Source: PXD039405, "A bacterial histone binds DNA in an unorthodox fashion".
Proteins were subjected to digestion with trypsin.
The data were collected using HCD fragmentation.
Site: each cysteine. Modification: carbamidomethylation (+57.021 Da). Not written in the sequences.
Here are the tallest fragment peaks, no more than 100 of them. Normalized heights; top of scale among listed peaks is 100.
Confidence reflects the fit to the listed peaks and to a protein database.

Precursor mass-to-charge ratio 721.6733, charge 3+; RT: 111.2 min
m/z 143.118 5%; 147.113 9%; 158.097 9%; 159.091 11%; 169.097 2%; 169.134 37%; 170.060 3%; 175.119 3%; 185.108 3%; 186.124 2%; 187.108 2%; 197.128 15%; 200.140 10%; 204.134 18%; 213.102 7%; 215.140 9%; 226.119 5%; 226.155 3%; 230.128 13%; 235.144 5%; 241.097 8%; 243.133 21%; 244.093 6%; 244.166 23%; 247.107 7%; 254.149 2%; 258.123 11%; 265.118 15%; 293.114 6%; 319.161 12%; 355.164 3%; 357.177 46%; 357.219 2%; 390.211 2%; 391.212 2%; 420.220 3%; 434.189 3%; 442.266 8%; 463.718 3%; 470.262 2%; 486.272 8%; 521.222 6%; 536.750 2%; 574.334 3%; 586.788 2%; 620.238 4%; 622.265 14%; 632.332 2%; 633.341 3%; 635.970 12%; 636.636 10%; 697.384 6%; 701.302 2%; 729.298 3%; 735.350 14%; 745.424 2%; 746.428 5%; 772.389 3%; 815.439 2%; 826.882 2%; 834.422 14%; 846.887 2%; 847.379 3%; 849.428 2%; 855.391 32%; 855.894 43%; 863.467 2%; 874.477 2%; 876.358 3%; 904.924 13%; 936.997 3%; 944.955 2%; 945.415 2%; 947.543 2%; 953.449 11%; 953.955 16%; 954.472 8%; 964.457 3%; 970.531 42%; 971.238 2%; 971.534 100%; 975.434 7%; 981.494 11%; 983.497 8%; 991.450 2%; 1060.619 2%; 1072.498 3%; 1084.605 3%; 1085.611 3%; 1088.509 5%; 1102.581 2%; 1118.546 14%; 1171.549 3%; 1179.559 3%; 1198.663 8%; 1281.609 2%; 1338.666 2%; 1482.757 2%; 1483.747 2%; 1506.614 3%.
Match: WAPVGGADQYHFVLTSDDGK
ID confidence: near certain
Other candidates: n/a
Elemental formula: C98H139N25O31 | Precursor error: -4.1 ppm | Bonds covered: 15 of 19 | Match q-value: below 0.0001
Fragment ions: {"147.11": "y1", "204.13": "y2", "319.16": "y3", "434.19": "y4", "521.22": "y5", "622.27": "y6", "735.35": "y7", "834.42": "y8", "981.49": "y9", "1118.55": "y10", "1281.61": "y11", "826.88": "y15^2", "855.39": "y16^2", "904.92": "y17^2", "953.45": "y18^2", "635.97": "y18^3", "258.12": "b2", "186.12": "y2-18", "187.11": "y2-17", "964.46": "y9-17", "846.89": "y16-17^2", "230.13": "a2", "244.09": "internal GAD", "254.15": "internal PVG", "159.09": "W immonium", "855.89": "y16^2 13C", "953.96": "y18^2 13C"}
Probable co-eluting peptide: IENIPQILEQSR/2 at m/z 720.40, with y1 175.12, b2 243.13, b3 357.18, y3 390.21, b4 470.26, y5 632.33, y6 745.42, y8 970.53